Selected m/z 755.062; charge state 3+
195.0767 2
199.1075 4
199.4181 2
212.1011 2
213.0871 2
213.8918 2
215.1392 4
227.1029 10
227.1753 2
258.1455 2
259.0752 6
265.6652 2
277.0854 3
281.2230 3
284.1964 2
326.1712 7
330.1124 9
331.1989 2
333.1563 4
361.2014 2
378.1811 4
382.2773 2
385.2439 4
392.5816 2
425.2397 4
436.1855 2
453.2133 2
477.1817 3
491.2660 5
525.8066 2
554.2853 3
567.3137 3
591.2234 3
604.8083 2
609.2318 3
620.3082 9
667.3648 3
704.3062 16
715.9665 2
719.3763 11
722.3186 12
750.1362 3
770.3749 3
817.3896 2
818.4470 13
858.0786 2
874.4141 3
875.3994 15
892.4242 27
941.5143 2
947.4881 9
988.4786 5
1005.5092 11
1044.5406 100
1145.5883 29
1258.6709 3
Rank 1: EM(ox)AFNLLGLLTPEVVELCQK - 99%
PTMs: oxidation on M2; Formula: C101H167N23O31S2; Intensity explained: 89%; Cleavages seen: 13 of 19; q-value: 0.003; From protein: Fatty acid synthase subunit alpha (FAS2, P19097); Residues: 900-919
Marked peaks:
- 199.1075: internal-TP
- 213.0871: b2-64
- 215.1392: internal-LT
- 227.1029: internal-PE
- 227.1753: internal-LL
- 258.1455: y2-17
- 259.0752: b2-18
- 277.0854: b2
- 284.1964: internal-LLG
- 326.1712: internal-PEV
- 330.1124: b3-18
- 333.1563: internal-AFN
- 378.1811: y3
- 385.2439: internal-GLLT
- 425.2397: internal-PEVV
- 477.1817: b4-18
- 491.2660: y4
- 554.2853: internal-PEVVE
- 591.2234: b5-18
- 609.2318: b5
- 620.3082: y5
- 667.3648: internal-PEVVEL
- 704.3062: b6-18
- 719.3763: y6
- 722.3186: b6
- 817.3896: b7-18
- 818.4470: y7
- 874.4141: b8-18
- 875.3994: b8-17
- 892.4242: b8
- 941.5143: b9-64
- 947.4881: y8
- 988.4786: b9-17
- 1005.5092: b9
- 1044.5406: y9
- 1145.5883: y10
- 1258.6709: y11

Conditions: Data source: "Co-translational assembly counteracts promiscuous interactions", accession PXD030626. Sample origin: Saccharomyces cerevisiae. The sample: material: affinity pull-down eluate. Peptides were produced with trypsin as the protease. Run on Orbitrap Fusion Lumos. Fragment peaks have been charge-reduced to 1+ wherever their charge could be determined.